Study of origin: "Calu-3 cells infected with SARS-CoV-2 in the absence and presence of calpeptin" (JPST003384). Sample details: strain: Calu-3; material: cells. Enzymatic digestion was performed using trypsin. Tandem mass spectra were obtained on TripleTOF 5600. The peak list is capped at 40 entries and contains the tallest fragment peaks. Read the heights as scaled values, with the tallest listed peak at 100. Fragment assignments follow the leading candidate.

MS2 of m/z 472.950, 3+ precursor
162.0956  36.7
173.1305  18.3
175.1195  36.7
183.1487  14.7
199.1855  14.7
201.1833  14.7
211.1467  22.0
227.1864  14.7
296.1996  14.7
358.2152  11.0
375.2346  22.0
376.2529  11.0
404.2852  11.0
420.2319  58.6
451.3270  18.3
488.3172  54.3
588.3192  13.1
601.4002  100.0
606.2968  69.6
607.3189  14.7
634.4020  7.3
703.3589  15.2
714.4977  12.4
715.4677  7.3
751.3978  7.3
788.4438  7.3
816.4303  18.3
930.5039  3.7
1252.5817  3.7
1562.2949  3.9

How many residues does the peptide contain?
10 amino acid residues.

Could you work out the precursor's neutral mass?
It comes to 1415.828 Da, via (m/z − 1.00728) × 3.

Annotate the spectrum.
175.1195 y1
375.2346 y3
488.3172 y4
601.4002 y5
714.4977 y6
420.2319 b1
606.2968 b3
703.3589 b4
816.4303 b5
358.2152 y3-NH3
788.4438 a5

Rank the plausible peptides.
(+304.21)-DADPILISLR 99%